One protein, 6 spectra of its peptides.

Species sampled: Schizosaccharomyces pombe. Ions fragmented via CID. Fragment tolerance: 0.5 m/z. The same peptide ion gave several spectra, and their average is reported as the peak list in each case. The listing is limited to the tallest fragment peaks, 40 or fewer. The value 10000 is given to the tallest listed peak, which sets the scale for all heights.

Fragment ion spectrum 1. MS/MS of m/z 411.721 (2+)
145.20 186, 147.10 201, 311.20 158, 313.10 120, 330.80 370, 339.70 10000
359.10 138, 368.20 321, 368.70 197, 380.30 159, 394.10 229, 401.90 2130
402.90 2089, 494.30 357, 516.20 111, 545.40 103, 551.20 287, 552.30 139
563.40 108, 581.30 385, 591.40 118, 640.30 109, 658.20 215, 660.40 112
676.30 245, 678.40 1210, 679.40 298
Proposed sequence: SGPSSFLK
Confidence: 99%
Assigned peaks:
- y1, 147.10
- y6-H2O++, 330.80
- y6++, 339.70
- y7++, 368.20
- y4, 494.30
- y5, 581.30
- b7-H2O, 658.20
- b7, 676.30
- y6, 678.40
- y6 isotope, 679.40

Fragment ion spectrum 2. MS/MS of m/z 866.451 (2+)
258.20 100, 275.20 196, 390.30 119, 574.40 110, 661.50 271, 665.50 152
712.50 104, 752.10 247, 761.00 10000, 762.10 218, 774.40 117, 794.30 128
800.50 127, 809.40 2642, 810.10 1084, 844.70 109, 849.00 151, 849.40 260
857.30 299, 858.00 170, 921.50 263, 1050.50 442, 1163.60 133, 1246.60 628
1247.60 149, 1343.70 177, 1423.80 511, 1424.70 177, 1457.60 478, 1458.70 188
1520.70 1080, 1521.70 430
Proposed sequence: NPPPYIEFLSALDQK
Confidence: 99%
Assigned peaks:
- y2, 275.20
- y5, 574.40
- y6, 661.50
- y13-H2O++, 752.10
- y13++, 761.00
- y14++, 809.40
- precursor-H2O++, 857.30
- y8, 921.50
- y9, 1050.50
- y12, 1423.80
- y12 isotope, 1424.70
- b13, 1457.60
- b13 isotope, 1458.70
- y13, 1520.70
- y13 isotope, 1521.70

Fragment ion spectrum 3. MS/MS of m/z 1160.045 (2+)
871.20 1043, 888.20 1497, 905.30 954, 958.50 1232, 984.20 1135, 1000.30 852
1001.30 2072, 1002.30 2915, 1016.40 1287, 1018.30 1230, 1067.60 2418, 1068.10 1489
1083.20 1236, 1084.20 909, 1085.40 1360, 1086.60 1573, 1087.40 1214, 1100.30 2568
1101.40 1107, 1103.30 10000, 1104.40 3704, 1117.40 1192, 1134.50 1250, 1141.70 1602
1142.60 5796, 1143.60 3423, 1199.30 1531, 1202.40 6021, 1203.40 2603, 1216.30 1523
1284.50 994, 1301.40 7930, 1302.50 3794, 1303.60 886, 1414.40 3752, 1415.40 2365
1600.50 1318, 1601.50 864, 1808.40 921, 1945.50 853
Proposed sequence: NAMSSNNWIVVSNEFDHLNK
Confidence: 99%
Assigned peaks:
- b8-NH3, 888.20
- b8, 905.30
- y16++, 958.50
- b9-H2O, 1000.30
- b9-NH3, 1001.30
- y8, 1016.40
- b9, 1018.30
- y18++, 1067.60
- y9-H2O, 1085.40
- b10-NH3, 1100.30
- b10-NH3 isotope, 1101.40
- y9, 1103.30
- y9 isotope, 1104.40
- b10, 1117.40
- b11-NH3, 1199.30
- y10, 1202.40
- y10 isotope, 1203.40
- b11, 1216.30
- y11-NH3, 1284.50
- y11, 1301.40
- y11 isotope, 1302.50
- y12, 1414.40
- y12 isotope, 1415.40
- y13, 1600.50
- y13 isotope, 1601.50
- b16, 1808.40
- b17, 1945.50

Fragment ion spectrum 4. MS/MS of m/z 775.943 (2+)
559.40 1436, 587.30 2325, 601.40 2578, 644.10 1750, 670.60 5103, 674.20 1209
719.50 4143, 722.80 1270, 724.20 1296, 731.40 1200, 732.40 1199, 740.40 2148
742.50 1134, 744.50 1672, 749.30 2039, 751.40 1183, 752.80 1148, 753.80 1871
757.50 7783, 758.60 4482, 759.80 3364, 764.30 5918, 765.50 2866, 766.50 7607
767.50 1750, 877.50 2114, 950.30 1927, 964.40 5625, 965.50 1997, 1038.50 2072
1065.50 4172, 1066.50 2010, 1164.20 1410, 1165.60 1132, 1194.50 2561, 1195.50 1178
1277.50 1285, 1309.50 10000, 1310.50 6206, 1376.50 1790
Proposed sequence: LKDETSLYTLLVR
Confidence: 99%
Assigned peaks:
- b6, 674.20
- y12++, 719.50
- y6, 764.30
- precursor-H2O++, 766.50
- y7, 877.50
- b8, 950.30
- y8, 964.40
- y8 isotope, 965.50
- y9, 1065.50
- y9 isotope, 1066.50
- y10, 1194.50
- y10 isotope, 1195.50
- b11, 1277.50
- y11, 1309.50
- y11 isotope, 1310.50
- b12, 1376.50

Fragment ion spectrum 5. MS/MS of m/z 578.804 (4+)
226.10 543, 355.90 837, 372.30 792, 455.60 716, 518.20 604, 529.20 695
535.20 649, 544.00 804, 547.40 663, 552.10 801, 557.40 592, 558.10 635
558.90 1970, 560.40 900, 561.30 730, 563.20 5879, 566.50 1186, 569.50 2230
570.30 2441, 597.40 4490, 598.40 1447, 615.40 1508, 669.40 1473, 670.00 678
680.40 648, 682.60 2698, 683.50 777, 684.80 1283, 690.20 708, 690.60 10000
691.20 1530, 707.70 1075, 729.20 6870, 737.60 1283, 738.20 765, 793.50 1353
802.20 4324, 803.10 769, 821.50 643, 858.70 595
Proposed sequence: KDPEGFM[Oxidation]KPAELNEIPKPAGK
Confidence: 99%
Assigned peaks:
- b2-H2O, 226.10
- y7++, 355.90
- y4, 372.30
- y6, 597.40
- y13++, 682.60
- y19+++, 690.60
- b13++ or y14-H2O++, 737.60
- b14++, 802.20
- b15++, 858.70

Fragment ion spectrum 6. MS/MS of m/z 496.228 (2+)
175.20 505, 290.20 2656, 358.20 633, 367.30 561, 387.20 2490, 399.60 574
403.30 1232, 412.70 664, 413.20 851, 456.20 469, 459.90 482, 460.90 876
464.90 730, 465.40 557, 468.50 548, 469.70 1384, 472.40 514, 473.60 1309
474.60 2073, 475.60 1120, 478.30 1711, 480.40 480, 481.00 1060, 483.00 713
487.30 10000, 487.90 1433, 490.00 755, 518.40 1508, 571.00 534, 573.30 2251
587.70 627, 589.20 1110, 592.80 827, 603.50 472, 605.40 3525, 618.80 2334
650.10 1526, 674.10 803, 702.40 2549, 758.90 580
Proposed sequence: Q[Gln->pyro-Glu]FQSDIDR
Confidence: 99%
Assigned peaks:
- y1, 175.20
- y2, 290.20
- y6++, 367.30
- b3, 387.20
- y3, 403.30
- b4-H2O, 456.20
- precursor-H2O++, 487.30
- y4, 518.40
- b5, 589.20
- y5, 605.40
- b6, 702.40

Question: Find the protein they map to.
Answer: Eukaryotic translation initiation factor 3 subunit C (nip1, O14164).

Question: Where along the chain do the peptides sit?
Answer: SGPSSFLK (132-139), NAMSSNNWIVVSNEFDHLNK (192-211), NPPPYIEFLSALDQK (222-236), QFQSDIDR (269-276), KDPEGFMKPAELNEIPKPAGK (279-299), LKDETSLYTLLVR (480-492).

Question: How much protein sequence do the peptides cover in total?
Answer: 9% coverage, from 85 of 918 residues.